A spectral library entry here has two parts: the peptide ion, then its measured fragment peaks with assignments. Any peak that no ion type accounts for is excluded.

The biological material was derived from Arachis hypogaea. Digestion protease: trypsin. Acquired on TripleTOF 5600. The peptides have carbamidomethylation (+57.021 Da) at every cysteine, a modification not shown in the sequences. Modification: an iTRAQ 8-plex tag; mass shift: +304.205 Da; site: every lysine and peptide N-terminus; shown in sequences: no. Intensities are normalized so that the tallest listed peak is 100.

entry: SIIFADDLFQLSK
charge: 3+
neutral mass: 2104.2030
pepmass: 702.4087
392.247: 54 [b1]; 451.316: 74 [y1]; 477.339: 25 [a2]; 487.320: 28 [b2-H2O]; 505.333: 98 [b2]; 538.345: 41 [y2]
618.418: 100 [b3]; 651.437: 49 [y3]; 762.480: 28 [y4-NH3]; 765.485: 70 [b4]; 779.507: 28 [y4]; 951.558: 20 [b6]
1066.578: 69 [b7]; 1179.662: 32 [b8]
Probability: 0.99

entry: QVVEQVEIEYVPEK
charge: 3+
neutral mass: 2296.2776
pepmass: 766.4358
136.074: 32 [immonium Y]; 305.211: 19 [whole tag]; 339.208: 23 [y3++]; 433.268: 15 [b1]; 451.311: 38 [y1]; 631.408: 31 [b3]
677.407: 100 [y3]; 760.423: 11 [prec-H2O+++]; 888.499: 15 [b5]; 987.570: 25 [b6]; 1068.583: 8 [y6]; 1116.609: 23 [b7]
Probability: 0.99

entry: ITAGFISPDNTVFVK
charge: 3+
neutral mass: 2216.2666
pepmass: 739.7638
305.211: 32 [whole tag]; 327.132: 31 [internal-PDN]; 390.294: 13 [a1]; 418.293: 82 [b1]; 451.315: 55 [y1]; 501.339: 14 [b2-H2O]
550.390: 37 [y2]; 590.383: 35 [b3]; 647.407: 77 [b4]; 697.450: 100 [y3]; 794.464: 80 [b5]; 796.534: 13 [y4]
907.568: 43 [b6]; 976.575: 11 [b7-H2O]; 994.578: 46 [b7]; 1403.761: 18 [b11-H2O]
Probability: 0.99

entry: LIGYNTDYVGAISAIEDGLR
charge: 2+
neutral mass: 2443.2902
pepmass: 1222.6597
175.118: 10 [y1]; 305.211: 16 [whole tag]; 345.228: 79 [y3]; 390.298: 11 [a1]; 418.297: 100 [b1]; 503.385: 8 [a2]
531.381: 34 [b2]; 588.394: 11 [b3]; 589.299: 6 [y5]; 702.386: 4 [y6]; 751.453: 6 [b4]; 860.458: 12 [y8]
865.521: 7 [b5]; 966.561: 5 [b6]; 973.548: 6 [y9]; 1044.580: 5 [y10]; 1081.589: 16 [b7]; 1101.583: 15 [y11]
1214.154: 10 [prec-NH3++]; 1216.652: 5 [a8]; 1244.640: 6 [b8]; 1343.723: 12 [b9]; 1363.727: 13 [y13]; 1478.738: 6 [y14]
Probability: 0.99